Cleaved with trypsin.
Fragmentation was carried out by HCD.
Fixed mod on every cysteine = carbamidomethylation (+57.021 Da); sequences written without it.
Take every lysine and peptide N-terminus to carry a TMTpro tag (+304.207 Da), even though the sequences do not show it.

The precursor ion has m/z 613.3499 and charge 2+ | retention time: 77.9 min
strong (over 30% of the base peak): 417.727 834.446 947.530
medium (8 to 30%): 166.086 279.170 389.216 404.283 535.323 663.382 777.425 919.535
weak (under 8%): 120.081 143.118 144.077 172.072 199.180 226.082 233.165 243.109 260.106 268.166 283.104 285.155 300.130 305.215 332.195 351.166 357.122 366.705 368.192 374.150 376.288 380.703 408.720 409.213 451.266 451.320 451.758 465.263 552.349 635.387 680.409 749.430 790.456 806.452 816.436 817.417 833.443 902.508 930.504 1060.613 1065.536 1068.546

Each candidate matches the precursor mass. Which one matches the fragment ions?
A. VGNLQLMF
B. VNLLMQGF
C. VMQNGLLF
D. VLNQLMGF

C = VMQNGLLF. A count of matched b and y ions gives 3 for A, 4 for B, 9 for C and 3 for D.

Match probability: 99%
What each peak is:
- 120.081: imm. F
- 144.077: internal NG-28
- 166.086: y1
- 172.072: internal NG
- 243.109: internal QN
- 260.106: internal MQ
- 279.170: y2
- 285.155: internal NGL
- 300.130: internal QNG
- 305.215: whole tag
- 374.150: internal MQN
- 376.288: a1
- 404.283: b1
- 535.323: b2
- 635.387: a3
- 663.382: b3
- 749.430: a4
- 777.425: b4
- 806.452: a5
- 816.436: b5-18
- 817.417: b5-17
- 834.446: b5
- 919.535: a6
- 930.504: b6-17
- 947.530: b6
- 1060.613: b7